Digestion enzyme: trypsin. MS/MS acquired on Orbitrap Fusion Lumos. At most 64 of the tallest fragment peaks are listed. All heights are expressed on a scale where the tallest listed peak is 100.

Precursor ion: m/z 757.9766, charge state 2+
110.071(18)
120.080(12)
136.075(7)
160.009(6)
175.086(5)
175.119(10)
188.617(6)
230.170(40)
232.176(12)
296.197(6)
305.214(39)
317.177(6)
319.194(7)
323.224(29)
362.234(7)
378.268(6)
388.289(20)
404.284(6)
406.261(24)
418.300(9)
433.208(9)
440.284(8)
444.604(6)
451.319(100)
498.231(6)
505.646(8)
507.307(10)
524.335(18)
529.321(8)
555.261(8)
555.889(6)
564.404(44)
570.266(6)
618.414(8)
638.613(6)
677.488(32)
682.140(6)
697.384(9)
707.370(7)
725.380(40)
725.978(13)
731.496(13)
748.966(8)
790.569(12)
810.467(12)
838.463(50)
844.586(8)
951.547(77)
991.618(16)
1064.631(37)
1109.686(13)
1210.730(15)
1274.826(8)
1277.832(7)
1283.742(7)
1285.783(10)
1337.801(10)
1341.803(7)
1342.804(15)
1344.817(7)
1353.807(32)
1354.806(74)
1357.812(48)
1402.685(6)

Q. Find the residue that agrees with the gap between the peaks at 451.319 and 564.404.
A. Gap of 113.085 observed, consistent with residue mass 113.084 for leucine or isoleucine (L/I).

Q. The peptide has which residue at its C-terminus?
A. Lysine, i.e. K.

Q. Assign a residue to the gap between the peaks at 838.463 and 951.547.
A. That is a gap of 113.084, so it matches leucine or isoleucine (L/I) (residue mass 113.084).

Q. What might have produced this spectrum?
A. [+304.2071]-TTW[+31.9898]LLLK[+304.2071], probability 0.90

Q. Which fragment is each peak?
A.
intact tag: 305.214
a1: 378.268
b1: 406.261
int TW[+31.9898]L: 433.208
y1: 451.319
b2: 507.307
y2: 564.404
y3: 677.488
a3: 697.384
b3-H2O: 707.370
b3: 725.380
parent-H2O(2+): 748.966
y4: 790.569
a4: 810.467
b4: 838.463
b5: 951.547
y5-NH3: 991.618
b6: 1064.631
y6: 1109.686

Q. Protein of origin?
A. Actin-binding LIM protein 2 (Ablim2, Q8BL65), residues 462 to 468.

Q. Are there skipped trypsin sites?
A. There are none.

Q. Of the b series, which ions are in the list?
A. b1, b2, b3, b4, b5 and b6.

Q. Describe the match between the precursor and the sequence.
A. Theory gives m/z 757.9755; the error is then +1.4 ppm.